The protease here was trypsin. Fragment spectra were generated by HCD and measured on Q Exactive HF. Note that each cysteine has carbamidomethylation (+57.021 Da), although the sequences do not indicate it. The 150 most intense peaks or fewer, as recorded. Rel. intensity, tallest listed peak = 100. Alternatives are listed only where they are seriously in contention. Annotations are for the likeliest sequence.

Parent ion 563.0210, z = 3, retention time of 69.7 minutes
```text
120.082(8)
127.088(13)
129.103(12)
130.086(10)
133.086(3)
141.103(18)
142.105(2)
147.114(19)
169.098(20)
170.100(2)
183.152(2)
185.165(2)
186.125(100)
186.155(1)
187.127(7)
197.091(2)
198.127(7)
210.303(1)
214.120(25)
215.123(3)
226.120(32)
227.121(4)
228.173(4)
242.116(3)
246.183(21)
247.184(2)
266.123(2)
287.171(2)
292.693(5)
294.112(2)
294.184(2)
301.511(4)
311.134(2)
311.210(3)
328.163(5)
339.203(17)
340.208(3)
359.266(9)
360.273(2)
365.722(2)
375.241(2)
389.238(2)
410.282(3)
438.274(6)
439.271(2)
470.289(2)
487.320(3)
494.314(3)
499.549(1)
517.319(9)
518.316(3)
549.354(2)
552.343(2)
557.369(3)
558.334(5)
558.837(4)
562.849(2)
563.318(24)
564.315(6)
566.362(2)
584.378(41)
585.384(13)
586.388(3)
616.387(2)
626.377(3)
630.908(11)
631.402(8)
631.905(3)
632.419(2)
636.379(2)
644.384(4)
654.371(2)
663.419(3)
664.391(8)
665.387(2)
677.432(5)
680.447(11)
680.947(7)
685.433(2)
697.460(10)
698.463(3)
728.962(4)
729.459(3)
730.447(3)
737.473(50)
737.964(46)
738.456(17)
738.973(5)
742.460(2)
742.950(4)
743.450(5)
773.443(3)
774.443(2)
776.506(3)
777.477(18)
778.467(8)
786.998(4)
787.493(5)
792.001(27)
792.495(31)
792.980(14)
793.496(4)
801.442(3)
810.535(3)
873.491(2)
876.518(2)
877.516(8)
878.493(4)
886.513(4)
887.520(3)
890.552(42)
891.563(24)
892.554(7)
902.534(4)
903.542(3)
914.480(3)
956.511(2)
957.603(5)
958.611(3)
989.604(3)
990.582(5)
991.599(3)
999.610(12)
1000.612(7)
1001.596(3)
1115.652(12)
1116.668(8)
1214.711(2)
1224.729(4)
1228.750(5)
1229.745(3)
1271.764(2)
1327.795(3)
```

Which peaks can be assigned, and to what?
147.114 is y1, 246.183 is y2, 359.266 is y3, 487.320 is y4, 584.378 is y5, 292.693 is y5(2+), 697.460 is y6, 810.535 is y7, 957.603 is y8, 557.369 is y9(2+), 630.908 is y10(2+), 680.447 is y11(2+), 737.473 is y12(2+), 786.998 is y13(2+), 214.120 is b2, 328.163 is b3, 365.722 is b6(2+), 990.582 is b8, 552.343 is b9(2+), 129.103 is y1-H2O, 130.086 is y1-NH3, 228.173 is y2-H2O, 470.289 is y4-NH3, 728.962 is y12-NH3(2+), 197.091 is b2-NH3, 311.134 is b3-NH3, 186.125 is a2, 226.120 is internal-PQ, 339.203 is internal-IPQ, 438.274 is internal-PQIV, 517.319 is internal-NVFK(+28.03), 120.082 is imm(F), 187.127 is a2+i, 215.123 is b2+i, 227.121 is internal-PQ+i, 247.184 is y2+i, 340.208 is internal-IPQ+i, 360.273 is y3+i, 585.384 is y5+i, 586.388 is y5+2i, 680.947 is y11(2+)+i, 698.463 is y6+i, 729.459 is y12-NH3(2+)+i, 787.493 is y13(2+)+i, 958.611 is y8+i

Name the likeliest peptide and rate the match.
NVNVFK(+28.03)FIIPQIVK
Confidence: 90%

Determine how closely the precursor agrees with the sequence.
That is an error of +10.6 ppm, since the calculated m/z is 563.0150.

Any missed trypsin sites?
No missed cleavages.

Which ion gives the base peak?
m/z 186.125 is assigned as a2, that is, the first 2 residues (NV), charge 1+, minus CO.